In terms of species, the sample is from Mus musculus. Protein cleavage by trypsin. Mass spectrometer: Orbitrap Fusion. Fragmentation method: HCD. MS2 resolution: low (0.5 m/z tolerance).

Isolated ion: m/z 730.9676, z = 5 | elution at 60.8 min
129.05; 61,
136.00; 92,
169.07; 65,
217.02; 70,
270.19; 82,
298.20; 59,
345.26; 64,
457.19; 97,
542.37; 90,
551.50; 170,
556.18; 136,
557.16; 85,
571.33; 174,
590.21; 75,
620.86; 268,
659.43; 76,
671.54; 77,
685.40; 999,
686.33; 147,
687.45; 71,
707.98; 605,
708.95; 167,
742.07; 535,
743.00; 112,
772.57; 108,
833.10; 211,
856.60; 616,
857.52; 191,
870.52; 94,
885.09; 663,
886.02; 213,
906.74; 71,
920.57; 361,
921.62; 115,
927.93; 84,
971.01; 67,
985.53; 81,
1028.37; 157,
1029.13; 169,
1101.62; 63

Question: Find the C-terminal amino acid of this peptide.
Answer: Arginine, i.e. R.

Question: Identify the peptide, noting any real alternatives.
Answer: RLPHNATTGYEELLSEAGPAEPTDSSGALQGGLRR
Assignment confidence: almost certain, 99%

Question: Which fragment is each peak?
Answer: 129.05 -> a1; 136.00 -> imm. Y; 270.19 -> b2; 345.26 -> b6^2+; 551.50 -> y11^2+; 556.18 -> b10^2+; 571.33 -> y17^3+; 620.86 -> b11^2+; 659.43 -> y13^2+; 671.54 -> b6-H2O; 685.40 -> b12^2+; 707.98 -> y14^2+; 742.07 -> b13^2+; 772.57 -> y15^2+ or b7-H2O; 856.60 -> y17^2+; 870.52 -> y8; 885.09 -> y18^2+; 906.74 -> b16^2+; 920.57 -> y19^2+; 927.93 -> b27^3+; 1028.37 -> y21^2+; 1101.62 -> y11